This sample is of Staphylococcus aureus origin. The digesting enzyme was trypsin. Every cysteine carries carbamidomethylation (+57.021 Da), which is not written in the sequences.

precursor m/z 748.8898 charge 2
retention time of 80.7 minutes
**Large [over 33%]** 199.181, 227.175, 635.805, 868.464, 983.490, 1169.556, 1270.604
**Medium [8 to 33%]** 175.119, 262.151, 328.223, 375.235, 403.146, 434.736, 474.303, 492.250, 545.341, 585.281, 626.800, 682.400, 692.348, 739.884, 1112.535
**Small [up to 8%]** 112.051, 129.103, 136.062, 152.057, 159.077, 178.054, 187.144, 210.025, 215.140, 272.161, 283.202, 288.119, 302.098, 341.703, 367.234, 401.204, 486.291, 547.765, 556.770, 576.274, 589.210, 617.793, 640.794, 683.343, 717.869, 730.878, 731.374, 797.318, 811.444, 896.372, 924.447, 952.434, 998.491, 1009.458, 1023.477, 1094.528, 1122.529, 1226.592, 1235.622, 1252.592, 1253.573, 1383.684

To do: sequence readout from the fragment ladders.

The precursor m/z of 748.8898 at charge 2+ translates to a neutral mass of 1495.765 Da.

Reading from the C-terminal end, the y series starts at water plus a proton (19.018):
y1 175.119: +156.101 = R
y2 262.151: +87.032 = S
y3 375.235: +113.084 = L/I
y4 474.303: +99.068 = V
y5 545.341: +71.038 = A
y6 682.400: +137.059 = H
y7 811.444: +129.044 = E
y8 868.464: +57.020 = G
y9 983.490: +115.026 = D
y10 1112.535: +129.045 = E
y11 1169.556: +57.021 = G
y12 1270.604: +101.048 = T
y13 1383.684: +113.080 = L/I
How far from the last y ion to MH+? 113.09 = L/I

From the N-terminus, the b series, with one proton (1.007) as its origin:
b2 227.175: +226.168 = tentatively L/I + L/I
b3 328.223: +101.048 = T
b? 952.434: +624.211 = an unresolved gap
b? 1023.477: +71.043 = A
b? 1235.622: +212.145 = a mass that would fit L/I + V
Taking water and the last b ion from MH+ leaves 243.14 = a mass that would fit D + K, or R + S

matched_peptide = LLTGEDGEHAVLSR; calculated_mass = 1495.763 Da. Note that the steps do not separate L from I.

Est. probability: 99%
Annotated peaks:
  159.077 int(TG)
  175.119 y1
  187.144 int(LT-CO)
  199.181 a2
  215.140 int(LT)
  227.175 b2
  262.151 y2
  272.161 int(LTG)
  288.119 int(TGE)
  302.098 int(GED)
  328.223 b3
  367.234 b4-H2O
  375.235 y3
  401.204 int(LTGE)
  403.146 int(TGED)
  434.736 y8^2+
  474.303 y4
  492.250 y9^2+
  545.341 y5
  547.765 y10-H2O^2+
  556.770 y10^2+
  576.274 y11-H2O^2+
  585.281 y11^2+
  626.800 y12-H2O^2+
  635.805 y12^2+
  682.400 y6
  683.343 y13-H2O^2+
  692.348 y13^2+
  739.884 p-H2O^2+
  811.444 y7
  868.464 y8
  924.447 a9
  952.434 b9
  983.490 y9
  1023.477 b10
  1094.528 y10-H2O
  1112.535 y10
  1169.556 y11
  1235.622 b12
  1252.592 y12-H2O
  1253.573 y12-NH3
  1270.604 y12
  1383.684 y13